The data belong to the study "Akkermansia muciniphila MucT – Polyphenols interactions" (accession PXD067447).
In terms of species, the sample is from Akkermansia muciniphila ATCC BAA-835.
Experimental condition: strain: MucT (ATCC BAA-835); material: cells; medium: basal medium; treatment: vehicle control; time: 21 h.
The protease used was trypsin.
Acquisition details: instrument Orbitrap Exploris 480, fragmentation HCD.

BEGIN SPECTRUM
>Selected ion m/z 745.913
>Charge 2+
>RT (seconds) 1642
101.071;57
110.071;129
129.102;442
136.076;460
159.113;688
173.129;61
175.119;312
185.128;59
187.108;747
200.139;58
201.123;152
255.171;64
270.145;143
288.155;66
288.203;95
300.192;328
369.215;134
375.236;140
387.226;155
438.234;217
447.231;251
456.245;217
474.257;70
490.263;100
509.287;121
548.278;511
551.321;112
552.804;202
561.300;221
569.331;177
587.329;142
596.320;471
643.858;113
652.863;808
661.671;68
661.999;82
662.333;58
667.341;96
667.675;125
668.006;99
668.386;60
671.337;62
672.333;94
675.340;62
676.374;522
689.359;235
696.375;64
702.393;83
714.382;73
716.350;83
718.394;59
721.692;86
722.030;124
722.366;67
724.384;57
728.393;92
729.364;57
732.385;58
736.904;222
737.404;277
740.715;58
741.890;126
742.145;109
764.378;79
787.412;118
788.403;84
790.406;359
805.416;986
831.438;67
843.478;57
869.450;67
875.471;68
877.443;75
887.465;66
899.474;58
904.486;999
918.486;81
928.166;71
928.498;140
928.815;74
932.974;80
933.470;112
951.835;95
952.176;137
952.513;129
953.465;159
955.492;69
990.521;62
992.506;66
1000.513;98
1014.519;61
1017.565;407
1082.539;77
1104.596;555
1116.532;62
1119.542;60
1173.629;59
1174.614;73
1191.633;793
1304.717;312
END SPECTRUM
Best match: SVLSSLVEKTGTNR
Estimated confidence: firm
Chemical formula: C62H111N19O23 | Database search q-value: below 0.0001 | Species: Akkermansia muciniphila | Observed mass: 1489.811 Da | Residues the ladder does not order: G11-N13
Matched peaks: 175.12 y1, 447.23 y4, 548.28 y5, 676.37 y6, 805.42 y7, 904.49 y8, 1017.57 y9, 509.29 y9^2, 1104.60 y10, 552.80 y10^2, 1191.63 y11, 596.32 y11^2, 1304.72 y12, 652.86 y12^2, 702.39 y13^2, 187.11 b2, 300.19 b3, 387.23 b4, 474.26 b5, 787.41 y7-18, 887.47 y8-17, 1173.63 y11-18, 1174.61 y11-17, 643.86 y12-18^2, 369.22 b4-18, 456.25 b5-18, 569.33 b6-18, 159.11 a2, 736.90 precursor-18^2, 737.40 precursor-17^2, 173.13 int(LS-28), 201.12 int(LS), 270.15 int(LSS-18), 288.16 int(LSS)
Further peaks fit a co-eluting peptide: IAYREMPEELRGKYQYYTQADLSR (4+), giving 185.13 b2, 375.24 y3, 490.26 y4, 561.30 y5, 689.36 y6, 764.38 b6, 790.41 y7, 953.47 y8, 1116.53 y9